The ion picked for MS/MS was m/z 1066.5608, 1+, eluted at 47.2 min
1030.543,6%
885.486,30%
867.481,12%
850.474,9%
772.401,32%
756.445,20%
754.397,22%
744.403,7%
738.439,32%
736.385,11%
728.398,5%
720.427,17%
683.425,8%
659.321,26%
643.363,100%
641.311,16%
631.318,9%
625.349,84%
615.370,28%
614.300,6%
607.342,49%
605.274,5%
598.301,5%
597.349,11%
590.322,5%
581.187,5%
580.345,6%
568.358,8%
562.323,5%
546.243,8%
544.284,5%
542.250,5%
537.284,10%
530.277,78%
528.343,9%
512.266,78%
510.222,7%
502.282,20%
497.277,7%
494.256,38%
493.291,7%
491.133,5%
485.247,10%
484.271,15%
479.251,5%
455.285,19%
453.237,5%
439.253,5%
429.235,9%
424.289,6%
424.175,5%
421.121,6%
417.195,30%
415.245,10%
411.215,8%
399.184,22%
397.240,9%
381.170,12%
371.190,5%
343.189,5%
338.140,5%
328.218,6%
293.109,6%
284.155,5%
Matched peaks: 537.284 is y4, 429.235 is b4, 530.277 is b5, 643.363 is b6, 756.445 is b7, 885.486 is b8, 293.109 is y2-H2O, 411.215 is b4-H2O, 512.266 is b5-H2O, 625.349 is b6-H2O, 738.439 is b7-H2O, 867.481 is b8-H2O, 502.282 is a5, 615.370 is a6, 328.218 is internal-TIL, 417.195 is internal-LDST
Peptide candidates:
- LLDSTILEY (confidence 99%)
Formula: C49H79N9O17
Precursor error: -5.5 ppm
Backbone bonds with an ion: 5 of 8
Protein: WD repeat-containing and planar cell polarity effector protein fritz homolog (WDPCP, O95876)
Measured neutral mass: 1065.554 Da
Order taken from the database: L1-S4

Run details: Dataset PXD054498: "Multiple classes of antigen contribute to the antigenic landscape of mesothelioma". The sample was obtained from Homo sapiens. Conditions of this sample: material: pleural effusion cells; clinical group: epithelioid malignant pleural mesothelioma; extract: HLA class I peptides (W6/32 immunoprecipitation). Keep in mind that nobody digested this sample with a protease before measuring it. The instrument used was Bruker Daltonics timsTOF series.